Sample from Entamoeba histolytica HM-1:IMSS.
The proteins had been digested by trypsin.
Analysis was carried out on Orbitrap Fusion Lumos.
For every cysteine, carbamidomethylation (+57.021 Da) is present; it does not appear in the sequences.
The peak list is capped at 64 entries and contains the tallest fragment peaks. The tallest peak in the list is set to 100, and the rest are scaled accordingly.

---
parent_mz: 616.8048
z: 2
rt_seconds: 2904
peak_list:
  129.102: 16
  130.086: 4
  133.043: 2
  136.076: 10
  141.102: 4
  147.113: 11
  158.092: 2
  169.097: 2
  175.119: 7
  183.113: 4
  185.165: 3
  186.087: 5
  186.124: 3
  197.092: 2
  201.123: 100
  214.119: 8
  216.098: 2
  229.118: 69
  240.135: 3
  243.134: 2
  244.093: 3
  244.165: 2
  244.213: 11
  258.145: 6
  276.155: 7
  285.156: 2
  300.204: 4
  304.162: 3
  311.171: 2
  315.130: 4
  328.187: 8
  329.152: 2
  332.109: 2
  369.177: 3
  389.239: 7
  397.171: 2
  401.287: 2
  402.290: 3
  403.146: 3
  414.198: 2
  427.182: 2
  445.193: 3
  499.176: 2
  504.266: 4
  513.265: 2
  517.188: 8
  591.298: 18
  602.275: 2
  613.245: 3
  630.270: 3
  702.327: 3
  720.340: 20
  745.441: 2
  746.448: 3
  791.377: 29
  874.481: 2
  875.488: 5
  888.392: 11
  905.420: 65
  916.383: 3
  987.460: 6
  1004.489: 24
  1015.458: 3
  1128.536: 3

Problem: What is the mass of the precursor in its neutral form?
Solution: From (m/z − 1.00728) × 2 we get 1231.595 Da.

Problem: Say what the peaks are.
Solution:
| m/z | ion |
|---|---|
| 129.102 | y1-H2O |
| 130.086 | y1-NH3 |
| 147.113 | y1 |
| 158.092 | internal NA-CO |
| 186.087 | internal NA |
| 186.124 | internal VN-CO |
| 201.123 | a2 |
| 214.119 | internal VN |
| 229.118 | b2 |
| 243.134 | internal IE |
| 258.145 | y2-H2O |
| 276.155 | y2 |
| 285.156 | internal VNA |
| 315.130 | internal NAE |
| 328.187 | b3 |
| 332.109 | internal ESD |
| 389.239 | y3 |
| 403.146 | internal AESD |
| 414.198 | internal VNAE |
| 445.193 | internal ESDI |
| 504.266 | y4 |
| 513.265 | b5 |
| 591.298 | y5 |
| 702.327 | y6-H2O |
| 720.340 | y6 |
| 791.377 | y7 |
| 888.392 | y8-NH3 |
| 905.420 | y8 |
| 987.460 | y9-NH3 |
| 1004.489 | y9 |

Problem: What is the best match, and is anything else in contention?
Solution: DLVNAESDIEK
Probability: 0.99

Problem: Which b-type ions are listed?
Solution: b2, b3 and b5.

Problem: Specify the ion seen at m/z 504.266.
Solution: The peak at m/z 504.266 is the ion y4, which here means the last 4 residues (DIEK), charge 1+.

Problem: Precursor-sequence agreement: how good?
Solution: The computed m/z is 616.8039; the error is therefore +1.5 ppm.

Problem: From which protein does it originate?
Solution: Variant sh3 domain containing protein (EHI_110690, C4LUB6), residues 143 to 153.